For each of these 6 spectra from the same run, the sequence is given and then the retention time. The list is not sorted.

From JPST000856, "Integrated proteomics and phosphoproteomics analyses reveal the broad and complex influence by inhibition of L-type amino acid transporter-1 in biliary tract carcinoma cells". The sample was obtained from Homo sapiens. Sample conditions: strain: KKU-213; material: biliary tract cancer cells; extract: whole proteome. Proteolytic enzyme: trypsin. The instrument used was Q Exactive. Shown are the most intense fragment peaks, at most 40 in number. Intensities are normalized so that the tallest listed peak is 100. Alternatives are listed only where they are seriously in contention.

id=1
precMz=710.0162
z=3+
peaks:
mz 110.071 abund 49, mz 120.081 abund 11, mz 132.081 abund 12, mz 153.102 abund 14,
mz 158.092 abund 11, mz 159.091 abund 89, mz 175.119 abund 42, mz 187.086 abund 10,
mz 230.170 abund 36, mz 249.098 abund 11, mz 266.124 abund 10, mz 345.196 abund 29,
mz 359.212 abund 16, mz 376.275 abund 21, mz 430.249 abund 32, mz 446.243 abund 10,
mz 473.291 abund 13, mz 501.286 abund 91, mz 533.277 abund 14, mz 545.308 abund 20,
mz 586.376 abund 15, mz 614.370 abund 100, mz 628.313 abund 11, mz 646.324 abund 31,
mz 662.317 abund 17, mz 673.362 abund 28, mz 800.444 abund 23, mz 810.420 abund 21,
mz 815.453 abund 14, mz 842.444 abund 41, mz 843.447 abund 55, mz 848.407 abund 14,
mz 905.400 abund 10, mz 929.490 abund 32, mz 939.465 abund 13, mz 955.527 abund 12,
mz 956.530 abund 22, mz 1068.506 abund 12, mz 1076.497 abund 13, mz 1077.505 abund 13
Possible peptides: {"[TMT6plex]-EAALWEMEEHQLQER": "very high, 99%"}
Fragment ions:
m/z 614.370: b4+
m/z 501.286: b3+
m/z 159.091: imm W
m/z 110.071: imm H
m/z 175.119: y1+
m/z 230.170: tag ion
m/z 430.249: b2+
m/z 929.490: b6+
m/z 673.362: y5+
m/z 800.444: b5+
m/z 810.420: y6+
m/z 545.308: y4+
m/z 359.212: b1+
m/z 586.376: a4+
m/z 473.291: a3+
m/z 939.465: y7+
m/z 1068.506: y8+
m/z 158.092: y1-NH3+
m/z 266.124: internal-HQ
tR = 103.8 min

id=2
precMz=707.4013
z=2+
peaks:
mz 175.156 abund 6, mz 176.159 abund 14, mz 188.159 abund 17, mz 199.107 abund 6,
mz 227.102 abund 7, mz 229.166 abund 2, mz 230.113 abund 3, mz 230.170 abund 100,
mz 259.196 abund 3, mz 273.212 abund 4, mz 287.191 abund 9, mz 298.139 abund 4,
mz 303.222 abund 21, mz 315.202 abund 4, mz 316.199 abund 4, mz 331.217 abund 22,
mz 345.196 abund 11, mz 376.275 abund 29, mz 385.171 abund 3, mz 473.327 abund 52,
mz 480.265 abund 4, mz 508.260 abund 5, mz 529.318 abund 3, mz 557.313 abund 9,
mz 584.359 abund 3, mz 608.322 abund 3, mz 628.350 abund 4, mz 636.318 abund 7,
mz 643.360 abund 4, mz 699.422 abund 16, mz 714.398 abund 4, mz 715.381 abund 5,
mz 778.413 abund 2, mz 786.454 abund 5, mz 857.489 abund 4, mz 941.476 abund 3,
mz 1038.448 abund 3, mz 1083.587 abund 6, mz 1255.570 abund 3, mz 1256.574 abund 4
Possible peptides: {"[TMT6plex]-TPEASPEPK[TMT6plex]": "very high, 99%"}
Fragment ions:
m/z 230.170: tag ion
m/z 473.327: y2+
m/z 376.275: y1+
m/z 331.217: b1+
m/z 303.222: a1+
m/z 699.422: y4+
m/z 557.313: b3+
m/z 227.102: internal-PE
m/z 1083.587: y8+
m/z 199.107: internal-PE-CO
m/z 786.454: y5+
m/z 715.381: b5+
m/z 628.350: b4+
m/z 298.139: internal-PEA
m/z 857.489: y6+
m/z 941.476: b7+
m/z 385.171: internal-PEAS
m/z 529.318: a3+
m/z 584.359: y3-H2O+
tR = 52.0 min

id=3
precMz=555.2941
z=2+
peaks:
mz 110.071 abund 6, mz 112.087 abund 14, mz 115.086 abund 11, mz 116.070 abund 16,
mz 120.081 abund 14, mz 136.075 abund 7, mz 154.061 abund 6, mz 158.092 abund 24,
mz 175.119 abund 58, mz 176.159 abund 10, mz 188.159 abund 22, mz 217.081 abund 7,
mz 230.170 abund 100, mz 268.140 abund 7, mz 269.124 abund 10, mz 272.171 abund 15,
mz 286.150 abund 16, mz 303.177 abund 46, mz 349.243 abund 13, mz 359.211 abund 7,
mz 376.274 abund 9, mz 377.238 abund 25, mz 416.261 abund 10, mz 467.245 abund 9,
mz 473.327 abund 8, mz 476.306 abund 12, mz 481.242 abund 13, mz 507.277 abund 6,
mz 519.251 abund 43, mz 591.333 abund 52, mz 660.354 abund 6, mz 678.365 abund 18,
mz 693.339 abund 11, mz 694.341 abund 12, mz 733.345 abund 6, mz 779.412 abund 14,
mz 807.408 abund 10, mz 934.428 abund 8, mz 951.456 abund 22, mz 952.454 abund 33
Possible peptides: {"[TMT6plex]-FVDSEQR": "very high, 99%"}
Fragment ions:
m/z 230.170: tag ion
m/z 175.119: y1+
m/z 591.333: b3+
m/z 303.177: y2+
m/z 519.251: y4+
m/z 377.238: b1+
m/z 158.092: y1-NH3+
m/z 678.365: b4+
m/z 286.150: y2-NH3+
m/z 112.087: imm R-NH3
m/z 779.412: a5+
m/z 120.081: imm F
m/z 349.243: a1+
m/z 476.306: b2+
m/z 807.408: b5+
m/z 217.081: internal-SE
m/z 660.354: b4-H2O+
m/z 733.345: y6+
tR = 52.1 min

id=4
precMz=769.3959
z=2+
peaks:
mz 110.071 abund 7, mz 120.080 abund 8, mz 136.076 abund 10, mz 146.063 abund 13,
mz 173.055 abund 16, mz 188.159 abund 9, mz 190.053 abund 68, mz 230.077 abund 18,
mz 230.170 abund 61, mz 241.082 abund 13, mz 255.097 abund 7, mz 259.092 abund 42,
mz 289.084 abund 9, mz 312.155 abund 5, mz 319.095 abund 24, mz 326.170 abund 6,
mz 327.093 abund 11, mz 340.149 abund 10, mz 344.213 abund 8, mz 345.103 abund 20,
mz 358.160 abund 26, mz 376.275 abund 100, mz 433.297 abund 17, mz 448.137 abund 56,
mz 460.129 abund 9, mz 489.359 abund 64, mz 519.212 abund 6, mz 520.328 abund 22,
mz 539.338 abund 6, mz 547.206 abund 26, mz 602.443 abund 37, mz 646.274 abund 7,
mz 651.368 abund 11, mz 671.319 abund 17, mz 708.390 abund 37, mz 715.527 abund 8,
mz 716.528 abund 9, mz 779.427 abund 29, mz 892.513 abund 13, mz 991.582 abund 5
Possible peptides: {"[Acetyl]-M[Oxidation]EEVVIAGMSGK[TMT6plex]": "very high, 99%"}
Fragment ions:
m/z 376.275: y1+
m/z 190.053: b1+
m/z 230.170: tag ion
m/z 448.137: b3+
m/z 259.092: internal-EE
m/z 708.390: y5+
m/z 779.427: y6+
m/z 358.160: internal-EEV
m/z 547.206: b4+
m/z 319.095: b2+
m/z 520.328: y3+
m/z 433.297: y2+
m/z 892.513: y7+
m/z 241.082: internal-EE-H2O
m/z 651.368: y4+
m/z 340.149: internal-EEV-H2O
m/z 646.274: b5+
m/z 255.097: b2-CH4SO+
m/z 519.212: a4+
m/z 991.582: y8+
tR = 103.1 min

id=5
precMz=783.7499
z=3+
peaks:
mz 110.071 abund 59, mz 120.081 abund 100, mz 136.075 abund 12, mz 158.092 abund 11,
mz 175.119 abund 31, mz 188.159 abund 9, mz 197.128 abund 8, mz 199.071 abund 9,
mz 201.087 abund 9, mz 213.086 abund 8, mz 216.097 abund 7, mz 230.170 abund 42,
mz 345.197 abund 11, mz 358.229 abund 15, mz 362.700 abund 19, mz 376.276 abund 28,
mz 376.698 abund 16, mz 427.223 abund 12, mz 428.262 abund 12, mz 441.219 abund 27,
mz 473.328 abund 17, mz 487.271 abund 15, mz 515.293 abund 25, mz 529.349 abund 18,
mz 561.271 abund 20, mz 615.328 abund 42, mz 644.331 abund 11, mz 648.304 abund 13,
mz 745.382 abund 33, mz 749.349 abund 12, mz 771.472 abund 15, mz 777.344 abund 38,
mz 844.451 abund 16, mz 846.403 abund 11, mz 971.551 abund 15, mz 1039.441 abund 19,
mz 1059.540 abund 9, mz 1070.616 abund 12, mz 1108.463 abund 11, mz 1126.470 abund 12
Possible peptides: {"[TMT6plex]-QEQHEAQAQVAELELQLR": "very high, 99%"}
Fragment ions:
m/z 110.071: imm H
m/z 615.328: b3+
m/z 230.170: tag ion
m/z 175.119: y1+
m/z 441.219: b5++
m/z 529.349: y4+
m/z 376.698: b4++
m/z 971.551: y8+
m/z 487.271: b2+
m/z 358.229: b1+
m/z 771.472: y6+
m/z 1070.616: y9+
m/z 158.092: y1-NH3+
tR = 100.6 min

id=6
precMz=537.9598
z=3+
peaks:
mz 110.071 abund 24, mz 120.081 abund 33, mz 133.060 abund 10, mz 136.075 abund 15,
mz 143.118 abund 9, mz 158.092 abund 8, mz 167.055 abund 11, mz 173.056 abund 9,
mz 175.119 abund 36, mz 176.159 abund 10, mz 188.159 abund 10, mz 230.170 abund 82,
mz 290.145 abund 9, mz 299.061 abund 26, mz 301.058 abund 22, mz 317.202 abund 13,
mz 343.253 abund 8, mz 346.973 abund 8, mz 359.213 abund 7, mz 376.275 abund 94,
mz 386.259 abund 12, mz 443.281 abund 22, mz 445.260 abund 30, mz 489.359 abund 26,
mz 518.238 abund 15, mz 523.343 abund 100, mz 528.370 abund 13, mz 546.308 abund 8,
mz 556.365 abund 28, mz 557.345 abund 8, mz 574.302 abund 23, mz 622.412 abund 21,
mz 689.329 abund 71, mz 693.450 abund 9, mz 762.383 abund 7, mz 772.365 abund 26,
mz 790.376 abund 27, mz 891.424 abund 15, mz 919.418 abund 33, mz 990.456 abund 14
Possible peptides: {"[TMT6plex]-SQEDTEAVFK[TMT6plex]": "very high, 99%"}
Fragment ions:
m/z 523.343: y2+
m/z 376.275: y1+
m/z 230.170: tag ion
m/z 689.329: b4+
m/z 120.081: imm F
m/z 919.418: b6+
m/z 445.260: b2+
m/z 790.376: b5+
m/z 772.365: b5-H2O+
m/z 574.302: b3+
m/z 622.412: y3+
m/z 891.424: a6+
m/z 990.456: b7+
m/z 317.202: b1+
m/z 693.450: y4+
m/z 546.308: a3+
m/z 762.383: a5+
tR = 76.6 min